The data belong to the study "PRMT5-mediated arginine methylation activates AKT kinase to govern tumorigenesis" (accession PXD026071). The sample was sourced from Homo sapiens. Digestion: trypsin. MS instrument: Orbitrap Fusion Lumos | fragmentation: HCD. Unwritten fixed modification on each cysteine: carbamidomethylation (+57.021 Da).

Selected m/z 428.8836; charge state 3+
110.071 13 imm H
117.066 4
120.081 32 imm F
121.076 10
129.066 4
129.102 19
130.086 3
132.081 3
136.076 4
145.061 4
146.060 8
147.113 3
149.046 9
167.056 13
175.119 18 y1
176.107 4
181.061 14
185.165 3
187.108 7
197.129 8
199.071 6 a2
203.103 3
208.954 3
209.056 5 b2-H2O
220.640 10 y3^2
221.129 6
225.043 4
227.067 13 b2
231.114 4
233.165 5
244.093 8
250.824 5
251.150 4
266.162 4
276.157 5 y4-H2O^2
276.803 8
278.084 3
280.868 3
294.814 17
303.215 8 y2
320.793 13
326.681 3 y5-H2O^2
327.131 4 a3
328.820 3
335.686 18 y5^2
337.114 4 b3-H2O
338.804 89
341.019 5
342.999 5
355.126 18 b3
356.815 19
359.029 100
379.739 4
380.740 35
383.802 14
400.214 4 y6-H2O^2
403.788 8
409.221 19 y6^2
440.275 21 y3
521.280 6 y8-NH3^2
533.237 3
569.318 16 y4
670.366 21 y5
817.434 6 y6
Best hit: [Gln->pyro-Glu]-QDQLFTEHKR
Certainty: 0.99
Modified residues: cyclisation to pyroglutamate on the N-terminus
Elemental formula: C56H85N17O18
Cleavages seen: 8 of 9
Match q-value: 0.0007
Source protein: GATOR2 complex protein WDR24 (WDR24, Q96S15)
Organism: Homo sapiens
Residues the ladder does not order: Q1-D2